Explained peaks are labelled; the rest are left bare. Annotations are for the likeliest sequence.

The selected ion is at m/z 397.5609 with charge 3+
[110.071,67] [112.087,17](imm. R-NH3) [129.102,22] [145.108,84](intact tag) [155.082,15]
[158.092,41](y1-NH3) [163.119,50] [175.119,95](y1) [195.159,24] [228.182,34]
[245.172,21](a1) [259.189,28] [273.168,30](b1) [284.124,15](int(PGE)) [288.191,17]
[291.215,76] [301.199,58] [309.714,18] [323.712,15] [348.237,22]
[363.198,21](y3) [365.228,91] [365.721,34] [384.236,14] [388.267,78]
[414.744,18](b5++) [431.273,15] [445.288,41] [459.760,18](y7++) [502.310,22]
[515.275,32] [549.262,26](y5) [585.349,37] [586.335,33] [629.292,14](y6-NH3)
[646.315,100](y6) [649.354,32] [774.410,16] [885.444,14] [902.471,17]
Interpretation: [iTRAQ4plex]-QK[iTRAQ4plex]PGETSR [confident, 99%]
Calculated monoisotopic mass: 1189.6659 Da
Precursor mass error: -4.2 ppm
Intensity explained: 35%
Backbone bonds with an ion: 5 of 7
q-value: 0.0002
Taxon: Mus musculus

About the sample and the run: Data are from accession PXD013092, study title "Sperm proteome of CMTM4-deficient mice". In terms of species, the sample is from Mus musculus. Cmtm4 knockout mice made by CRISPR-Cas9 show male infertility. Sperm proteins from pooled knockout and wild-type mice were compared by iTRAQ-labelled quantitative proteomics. Sample conditions: material: sperm; itraq mix: Cmtm4 knockout and wild type. The proteins underwent trypsin digestion. Tandem mass spectra were obtained on Q Exactive.